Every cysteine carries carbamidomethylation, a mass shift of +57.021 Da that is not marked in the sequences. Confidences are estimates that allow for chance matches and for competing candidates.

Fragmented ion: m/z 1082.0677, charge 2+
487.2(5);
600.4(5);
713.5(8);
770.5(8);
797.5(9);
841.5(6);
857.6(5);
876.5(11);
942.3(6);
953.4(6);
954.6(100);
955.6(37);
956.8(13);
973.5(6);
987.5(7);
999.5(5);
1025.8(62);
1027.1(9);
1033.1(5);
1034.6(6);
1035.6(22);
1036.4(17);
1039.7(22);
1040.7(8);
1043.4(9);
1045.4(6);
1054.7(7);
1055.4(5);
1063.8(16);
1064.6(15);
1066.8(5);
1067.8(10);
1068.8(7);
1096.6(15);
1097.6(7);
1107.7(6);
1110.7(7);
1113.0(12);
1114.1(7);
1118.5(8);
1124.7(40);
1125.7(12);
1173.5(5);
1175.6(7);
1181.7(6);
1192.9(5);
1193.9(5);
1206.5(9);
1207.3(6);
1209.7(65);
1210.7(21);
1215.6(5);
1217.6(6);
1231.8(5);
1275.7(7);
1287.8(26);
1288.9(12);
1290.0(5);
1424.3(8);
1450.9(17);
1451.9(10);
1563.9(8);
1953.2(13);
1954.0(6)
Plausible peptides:
* IPPEYLYYGIPSPWLQAR: firm
Mods: none; Molecular formula: C106H151N23O26; Calculated monoisotopic mass: 2162.1201 Da; Matched intensity: 65%; Backbone bonds with an ion: 10 of 17; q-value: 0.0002; Protein match: Clathrin adaptor alpha/beta/gamma-adaptin appendage Ig-like subdomain domain-containing protein (CHLRE_12g488850v5, A0A2K3D282); Location: 245-262
Interpreted peaks:
* 600.4 = b5
* 713.5 = b6
* 770.5 = y6
* 857.6 = y7
* 876.5 = b7
* 954.6 = y8
* 955.6 = y8 M+1
* 1025.8 = y17^2
* 1039.7 = b8
* 1040.7 = b8 M+1
* 1067.8 = y9
* 1068.8 = y9 M+1
* 1096.6 = b9
* 1097.6 = b9 M+1
* 1107.7 = y10-17
* 1124.7 = y10
* 1125.7 = y10 M+1
* 1181.7 = a10
* 1209.7 = b10
* 1210.7 = b10 M+1
* 1287.8 = y11
* 1288.9 = y11 M+1
* 1450.9 = y12
* 1451.9 = y12 M+1
* 1563.9 = y13
* 1953.2 = y16
* 1954.0 = y16 M+1

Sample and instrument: This sample is of Chlamydomonas reinhardtii origin. Sample details: run type: fraction series; strain: UTEX 2337 (cell wall-less); material: whole cells; extract: nuclear extract (CelLytic PN kit); method: size exclusion fractionation (BioSep-SEC-s4000), Orbitrap Fusion; fraction: 27. The protein sample was treated with trypsin for digestion. Fragment masses are of low resolution, good to about 0.5 m/z.